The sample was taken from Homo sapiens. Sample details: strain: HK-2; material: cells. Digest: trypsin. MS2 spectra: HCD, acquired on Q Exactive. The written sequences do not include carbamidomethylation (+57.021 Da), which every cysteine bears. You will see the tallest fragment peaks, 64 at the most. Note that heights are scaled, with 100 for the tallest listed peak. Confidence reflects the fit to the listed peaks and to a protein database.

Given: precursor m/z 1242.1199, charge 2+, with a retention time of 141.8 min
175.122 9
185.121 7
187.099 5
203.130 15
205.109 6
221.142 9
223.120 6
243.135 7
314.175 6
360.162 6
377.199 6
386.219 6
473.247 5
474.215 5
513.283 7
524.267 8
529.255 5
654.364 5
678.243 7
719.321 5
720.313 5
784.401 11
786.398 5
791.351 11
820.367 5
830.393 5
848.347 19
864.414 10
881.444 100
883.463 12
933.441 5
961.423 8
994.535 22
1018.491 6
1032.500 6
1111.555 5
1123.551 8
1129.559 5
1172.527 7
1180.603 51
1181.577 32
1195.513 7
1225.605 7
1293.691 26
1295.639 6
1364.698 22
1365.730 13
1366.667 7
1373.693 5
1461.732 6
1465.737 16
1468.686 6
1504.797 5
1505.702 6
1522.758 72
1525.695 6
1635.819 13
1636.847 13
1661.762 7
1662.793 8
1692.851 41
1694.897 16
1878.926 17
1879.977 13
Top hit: IEACMWGIGTAIGELPPYFMAR
Confidence in the match: high, 99%
Modified residues: only the fixed ones
Calculated mass: 2482.1847 Da
Explained intensity: 57%
Backbone bonds with an ion: 16 of 21
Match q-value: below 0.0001
From protein: Vacuole membrane protein 1 (VMP1, Q96GC9)
Measured neutral mass: 2482.225 Da
Order not shown by the fragments: I1-E2, C4-M5, P16-Y18, M20-A21
Peak labels: 881.444 = y7, 1522.758 = y14, 1180.603 = y10, 1692.851 = y16, 1293.691 = y11, 994.535 = y8, 1364.698 = y12, 848.347 = b7, 1878.926 = y17, 1465.737 = y13, 864.414 = y7-NH3, 175.122 = y1, 1123.551 = y9, 961.423 = b8, 524.267 = y4, 243.135 = b2, 1172.527 = b11-H2O, 377.199 = y3, 314.175 = b3, 933.441 = a8